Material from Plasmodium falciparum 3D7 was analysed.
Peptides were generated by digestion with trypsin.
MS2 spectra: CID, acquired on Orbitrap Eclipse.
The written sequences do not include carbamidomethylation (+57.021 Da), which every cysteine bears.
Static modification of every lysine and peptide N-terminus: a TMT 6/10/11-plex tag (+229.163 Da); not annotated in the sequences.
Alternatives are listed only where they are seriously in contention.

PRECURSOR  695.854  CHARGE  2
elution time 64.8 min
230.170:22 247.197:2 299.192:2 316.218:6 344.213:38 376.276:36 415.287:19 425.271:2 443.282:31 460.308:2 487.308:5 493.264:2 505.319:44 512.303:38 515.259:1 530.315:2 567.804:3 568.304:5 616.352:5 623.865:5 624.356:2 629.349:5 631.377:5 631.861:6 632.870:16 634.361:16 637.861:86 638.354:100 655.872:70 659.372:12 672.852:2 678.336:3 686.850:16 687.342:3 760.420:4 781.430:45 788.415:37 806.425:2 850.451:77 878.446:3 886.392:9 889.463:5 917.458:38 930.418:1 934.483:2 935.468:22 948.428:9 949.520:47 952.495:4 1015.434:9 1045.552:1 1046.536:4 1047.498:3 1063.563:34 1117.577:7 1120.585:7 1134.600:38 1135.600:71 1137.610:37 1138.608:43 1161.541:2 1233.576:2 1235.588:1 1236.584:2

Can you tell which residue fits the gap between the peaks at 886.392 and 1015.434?
A residue mass of 129.043, that of glutamate (E), matches the observed gap of 129.042.

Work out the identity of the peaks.
  376.28 y1 +K
  505.32 y2 +E
  634.36 y3 +E
  781.43 y4 +F
  948.43 y5 +S[Phospho]
  1047.50 y6 +V
  344.21 b1 +N
  443.28 b2 +V
  886.39 b5 +S[Phospho]FE
  1015.43 b6 +E
  487.31 y2-H2O
  616.35 y3-H2O
  850.45 y5-H3PO4
  930.42 y5-H2O
  949.52 y6-H3PO4
  425.27 b2-H2O
  512.30 b3-H3PO4
  659.37 b4-H3PO4
  788.42 b5-H3PO4
  917.46 b6-H3PO4
  316.22 a1
  415.29 a2
  686.85 precursor-H2O^2
  687.34 precursor-NH3^2
  230.17 whole tag

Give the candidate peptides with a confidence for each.
1. NVS[Phospho]FEEK (confidence 0.99)

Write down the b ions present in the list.
b1, b2, b5 and b6.

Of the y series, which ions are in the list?
y1, y2, y3, y4, y5 and y6.

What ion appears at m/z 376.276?
The identity of the m/z 376.276 peak is y1: the last residue (K), charge 1+.

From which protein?
LEM3/CDC50 family protein, putative (PF3D7_1029400, Q8IJB1), residues 60 to 66.